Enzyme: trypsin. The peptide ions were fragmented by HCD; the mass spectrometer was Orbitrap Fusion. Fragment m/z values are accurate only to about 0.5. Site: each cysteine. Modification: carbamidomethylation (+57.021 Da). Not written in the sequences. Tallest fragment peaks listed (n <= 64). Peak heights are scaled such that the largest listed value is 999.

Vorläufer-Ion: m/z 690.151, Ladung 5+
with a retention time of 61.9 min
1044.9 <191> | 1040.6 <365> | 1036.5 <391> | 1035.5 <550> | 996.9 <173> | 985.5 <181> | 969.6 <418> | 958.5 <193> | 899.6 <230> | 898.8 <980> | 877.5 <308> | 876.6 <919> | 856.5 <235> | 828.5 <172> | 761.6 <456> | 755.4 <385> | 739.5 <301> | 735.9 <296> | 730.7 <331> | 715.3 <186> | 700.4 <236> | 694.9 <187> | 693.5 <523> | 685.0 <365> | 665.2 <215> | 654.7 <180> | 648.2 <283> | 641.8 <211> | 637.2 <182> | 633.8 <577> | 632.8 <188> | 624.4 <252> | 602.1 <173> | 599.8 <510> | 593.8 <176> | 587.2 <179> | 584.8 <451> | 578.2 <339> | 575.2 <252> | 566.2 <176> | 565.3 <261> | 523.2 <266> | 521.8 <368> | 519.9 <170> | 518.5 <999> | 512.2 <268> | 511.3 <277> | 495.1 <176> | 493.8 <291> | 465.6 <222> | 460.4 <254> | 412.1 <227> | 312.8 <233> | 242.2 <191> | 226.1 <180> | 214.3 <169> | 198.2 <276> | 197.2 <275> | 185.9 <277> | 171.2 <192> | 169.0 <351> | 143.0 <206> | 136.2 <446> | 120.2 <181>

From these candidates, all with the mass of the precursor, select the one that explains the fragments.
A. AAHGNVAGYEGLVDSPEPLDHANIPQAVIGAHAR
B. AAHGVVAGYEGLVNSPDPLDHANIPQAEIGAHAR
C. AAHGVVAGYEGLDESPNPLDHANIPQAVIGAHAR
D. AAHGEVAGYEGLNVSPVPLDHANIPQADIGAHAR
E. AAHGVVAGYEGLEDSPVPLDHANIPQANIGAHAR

D = AAHGEVAGYEGLNVSPVPLDHANIPQADIGAHAR.

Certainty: 99%
Labelled peaks:
* 511.3 = y5+
* 624.4 = y6+
* 312.8 = y6++
* 739.5 = y7+
* 1035.5 = y10+
* 518.5 = y10++
* 575.2 = y11++
* 735.9 = y14++
* 898.8 = y17++
* 599.8 = y17+++
* 632.8 = y18+++
* 996.9 = y19++
* 143.0 = b2+
* 565.3 = b6+
* 693.5 = b8+
* 856.5 = b9+
* 985.5 = b10+
* 521.8 = b11++
* 685.0 = b14++
* 828.5 = a9+
* 136.2 = imm Y
* 1036.5 = y10+ iso1